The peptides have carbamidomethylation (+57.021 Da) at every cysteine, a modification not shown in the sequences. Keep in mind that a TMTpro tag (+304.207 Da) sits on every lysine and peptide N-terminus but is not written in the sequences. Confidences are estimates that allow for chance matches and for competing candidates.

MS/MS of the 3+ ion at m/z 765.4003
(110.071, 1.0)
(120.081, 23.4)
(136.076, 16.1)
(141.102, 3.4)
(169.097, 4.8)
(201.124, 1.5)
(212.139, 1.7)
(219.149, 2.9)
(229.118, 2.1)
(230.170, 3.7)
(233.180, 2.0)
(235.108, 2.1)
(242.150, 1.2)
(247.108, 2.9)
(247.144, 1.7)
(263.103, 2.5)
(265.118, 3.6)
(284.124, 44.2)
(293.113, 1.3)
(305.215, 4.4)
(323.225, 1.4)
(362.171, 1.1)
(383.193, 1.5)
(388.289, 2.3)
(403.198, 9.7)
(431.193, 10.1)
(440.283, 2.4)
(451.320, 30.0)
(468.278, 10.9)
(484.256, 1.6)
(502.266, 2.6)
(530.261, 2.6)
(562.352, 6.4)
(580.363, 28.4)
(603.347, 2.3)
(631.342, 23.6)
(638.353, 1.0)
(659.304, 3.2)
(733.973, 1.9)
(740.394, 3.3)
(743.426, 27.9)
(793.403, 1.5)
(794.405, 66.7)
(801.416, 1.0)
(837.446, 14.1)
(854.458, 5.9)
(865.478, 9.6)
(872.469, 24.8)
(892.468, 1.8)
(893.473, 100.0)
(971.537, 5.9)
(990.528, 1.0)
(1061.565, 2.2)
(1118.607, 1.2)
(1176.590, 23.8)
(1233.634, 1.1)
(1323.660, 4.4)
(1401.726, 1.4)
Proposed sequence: YYYVPADFVEYEK (99%)
Molecular formula: C99[13C]14H158N16[15N]4O30; Error: -0.6 ppm; Bond coverage: 12 of 12; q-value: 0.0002; Protein's organism: Rattus norvegicus; Precursor neutral mass: 2293.179 Da; Residues the ladder does not order: none
Identified fragments:
ion	m/z
F immonium	120.081
Y immonium	136.076
PA-CO internal	141.102
PA internal	169.097
VE-CO internal	201.124
FV-CO internal	219.149
VE internal	229.118
DF-CO internal	235.108
FV internal	247.144
DF internal	263.103
EY-CO internal	265.118
PAD internal	284.124
EY internal	293.113
tag ion	305.215
DFV internal	362.171
VPAD internal	383.193
PADF internal	431.193
a1	440.283
y1	451.320
b1	468.278
PADFV internal	530.261
y2-H2O	562.352
y2	580.363
a2	603.347
b2	631.342
PADFVE internal	659.304
y3	743.426
b3	794.405
y4-H2O	854.458
a4	865.478
y4	872.469
b4	893.473
y5	971.537
b5	990.528
b6	1061.565
y6	1118.607
b7	1176.590
y7	1233.634
b8	1323.660
y9	1401.726

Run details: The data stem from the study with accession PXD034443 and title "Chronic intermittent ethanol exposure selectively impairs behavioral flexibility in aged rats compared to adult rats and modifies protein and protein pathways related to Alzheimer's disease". Sample source (organism): Rattus norvegicus. The sample: material: hippocampus; time: young adult (8 weeks old at start); tmt mix: ethanol gavage and water gavage rats; fraction: 2. Enzyme used for proteolysis: trypsin. MS/MS acquired on Q Exactive HF.